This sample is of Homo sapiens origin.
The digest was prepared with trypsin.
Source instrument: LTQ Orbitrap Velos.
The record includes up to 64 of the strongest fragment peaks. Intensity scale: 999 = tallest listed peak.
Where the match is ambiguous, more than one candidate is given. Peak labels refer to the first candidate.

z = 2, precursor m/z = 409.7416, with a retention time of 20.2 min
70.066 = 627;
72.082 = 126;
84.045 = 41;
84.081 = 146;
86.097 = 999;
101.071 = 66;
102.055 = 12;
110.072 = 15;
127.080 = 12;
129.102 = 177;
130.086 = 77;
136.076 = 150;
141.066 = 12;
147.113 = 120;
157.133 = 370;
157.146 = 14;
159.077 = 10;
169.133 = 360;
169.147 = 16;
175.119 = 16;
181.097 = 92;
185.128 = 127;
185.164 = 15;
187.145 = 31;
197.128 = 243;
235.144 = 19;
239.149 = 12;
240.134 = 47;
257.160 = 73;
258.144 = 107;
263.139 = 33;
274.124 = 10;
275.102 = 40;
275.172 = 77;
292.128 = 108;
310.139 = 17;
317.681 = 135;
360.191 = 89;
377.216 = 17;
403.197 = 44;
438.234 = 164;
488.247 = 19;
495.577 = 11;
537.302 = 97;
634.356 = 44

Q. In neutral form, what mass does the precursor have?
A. First m/z − 1.00728, then × 2: 817.469 Da.

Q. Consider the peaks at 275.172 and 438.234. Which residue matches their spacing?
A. Spacing 163.062 -> tyrosine (Y), residue mass 163.063.

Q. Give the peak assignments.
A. imm. P = 70.066; imm. V = 72.082; imm. Q-NH3 = 84.045; imm. K-NH3 = 84.081; imm. L/I = 86.097; imm. Q = 101.071; y1-H2O = 129.102; y1-NH3 = 130.086; imm. Y = 136.076; y1 = 147.113; a2 = 157.133; int(PV-CO) = 169.133; b2 = 185.128; int(PV) = 197.128; int(VY-CO) = 235.144; y2-H2O = 257.160; y2-NH3 = 258.144; int(VY) = 263.139; y2 = 275.172; int(YQ) = 292.128; y5++ = 317.681; int(PVY) = 360.191; y3 = 438.234; int(PVYQ) = 488.247; y4 = 537.302; y5 = 634.356

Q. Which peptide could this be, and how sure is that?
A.
1. LAPVYQK (99%)

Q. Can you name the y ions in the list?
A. y1, y2, y3, y4 and y5.